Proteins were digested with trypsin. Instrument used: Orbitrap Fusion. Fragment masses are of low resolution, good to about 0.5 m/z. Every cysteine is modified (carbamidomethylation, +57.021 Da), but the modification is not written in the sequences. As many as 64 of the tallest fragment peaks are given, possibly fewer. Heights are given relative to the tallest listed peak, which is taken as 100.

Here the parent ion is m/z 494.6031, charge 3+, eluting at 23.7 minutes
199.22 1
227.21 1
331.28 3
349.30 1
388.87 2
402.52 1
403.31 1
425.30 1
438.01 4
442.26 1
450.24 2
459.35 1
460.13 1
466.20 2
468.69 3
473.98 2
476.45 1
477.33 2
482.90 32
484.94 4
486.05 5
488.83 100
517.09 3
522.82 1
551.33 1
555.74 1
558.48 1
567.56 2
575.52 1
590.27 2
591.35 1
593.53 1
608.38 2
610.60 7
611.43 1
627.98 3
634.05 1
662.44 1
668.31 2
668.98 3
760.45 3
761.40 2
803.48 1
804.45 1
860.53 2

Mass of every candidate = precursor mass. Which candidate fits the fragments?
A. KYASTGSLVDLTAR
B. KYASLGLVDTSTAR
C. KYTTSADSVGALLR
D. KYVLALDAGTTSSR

Answer: D
Match counts for b and y ions: 8 for A, 4 for B, 2 for C and 12 for D.

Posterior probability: 0.99
Peak assignments:
488.83	precursor-H2O+++
438.01	b8++
517.09	b10++
567.56	b11++
450.24	y4